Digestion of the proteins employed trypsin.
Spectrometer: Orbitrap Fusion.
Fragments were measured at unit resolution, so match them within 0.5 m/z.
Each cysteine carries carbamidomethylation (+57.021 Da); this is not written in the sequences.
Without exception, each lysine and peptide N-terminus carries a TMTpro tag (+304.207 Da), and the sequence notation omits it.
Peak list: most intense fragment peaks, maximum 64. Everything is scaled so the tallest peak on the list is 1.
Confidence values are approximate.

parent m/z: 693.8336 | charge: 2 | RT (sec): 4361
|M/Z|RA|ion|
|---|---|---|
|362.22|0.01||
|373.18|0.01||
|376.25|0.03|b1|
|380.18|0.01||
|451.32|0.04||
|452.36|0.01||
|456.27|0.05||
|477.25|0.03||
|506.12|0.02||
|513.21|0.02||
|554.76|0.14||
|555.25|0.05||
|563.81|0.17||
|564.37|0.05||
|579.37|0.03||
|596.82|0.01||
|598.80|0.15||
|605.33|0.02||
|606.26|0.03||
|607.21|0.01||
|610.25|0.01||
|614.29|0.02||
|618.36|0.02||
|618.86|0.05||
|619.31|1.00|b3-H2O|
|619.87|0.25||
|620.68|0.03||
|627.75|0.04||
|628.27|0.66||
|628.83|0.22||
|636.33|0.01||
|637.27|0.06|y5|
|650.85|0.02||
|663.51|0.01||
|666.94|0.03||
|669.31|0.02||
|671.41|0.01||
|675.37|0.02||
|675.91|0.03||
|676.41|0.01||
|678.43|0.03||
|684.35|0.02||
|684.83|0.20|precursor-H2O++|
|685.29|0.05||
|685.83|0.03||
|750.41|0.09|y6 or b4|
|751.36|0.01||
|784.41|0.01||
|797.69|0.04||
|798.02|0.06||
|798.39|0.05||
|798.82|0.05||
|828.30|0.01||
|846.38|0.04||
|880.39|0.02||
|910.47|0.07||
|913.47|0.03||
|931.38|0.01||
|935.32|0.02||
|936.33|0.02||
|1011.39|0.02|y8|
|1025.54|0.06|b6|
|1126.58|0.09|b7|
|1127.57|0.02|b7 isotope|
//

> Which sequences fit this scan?
ATCLCDTEI
Reliability: confident

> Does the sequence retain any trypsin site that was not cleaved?
No.

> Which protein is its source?
Cysteine-rich secretory protein 1 (CRISP1, Q9XSD3), residues 240 to 248.

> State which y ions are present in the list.
y5 and y8.

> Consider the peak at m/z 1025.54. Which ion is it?
The identity of the m/z 1025.54 peak is b6: the first 6 residues (ATCLCD), charge 1+.